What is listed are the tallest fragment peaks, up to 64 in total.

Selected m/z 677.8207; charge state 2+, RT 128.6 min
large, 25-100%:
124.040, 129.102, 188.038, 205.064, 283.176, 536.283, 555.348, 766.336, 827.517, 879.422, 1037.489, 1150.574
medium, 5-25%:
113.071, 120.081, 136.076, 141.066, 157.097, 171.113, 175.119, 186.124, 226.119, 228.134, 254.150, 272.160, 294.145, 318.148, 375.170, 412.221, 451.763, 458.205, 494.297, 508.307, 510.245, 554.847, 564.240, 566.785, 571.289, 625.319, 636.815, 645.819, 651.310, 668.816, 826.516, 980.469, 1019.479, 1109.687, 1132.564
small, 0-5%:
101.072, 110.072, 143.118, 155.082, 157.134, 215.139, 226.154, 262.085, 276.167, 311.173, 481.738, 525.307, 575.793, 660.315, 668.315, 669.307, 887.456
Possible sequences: {"GM[+15.9949]LASLDDPYTR": "confident, 99%"}
Monoisotopic mass: 1353.6235 Da
Explained intensity: 52%
Bond coverage: 8 of 11
Stretches of unproven order: G1-M2, A4-S5, P9-Y10
Explained peaks: 175.119: y1 | 276.167: y2 | 536.283: y4 | 651.310: y5 | 766.336: y6 | 879.422: y7 | 1037.489: y9 | 1150.574: y10 | 575.793: y10++ | 205.064: b2 | 318.148: b3 | 1019.479: y9-H2O | 510.245: y9-H2O++ | 1132.564: y10-H2O | 566.785: y10-H2O++ | 141.066: b2-CH4SO | 254.150: b3-CH4SO | 412.221: b5-CH4SO | 458.205: b5-H2O | 525.307: b6-CH4SO | 571.289: b6-H2O | 645.819: precursor-CH4SO++ | 668.816: precursor-H2O++ | 669.307: precursor-NH3++ | 272.160: int(LAS) | 136.076: imm. Y

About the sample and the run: Recorded for this sample: organism: Synechococcus; treatment: cyanophage infection. Proteins were cut into peptides with trypsin. Peptides were fragmented with HCD and the spectra were recorded on Q Exactive.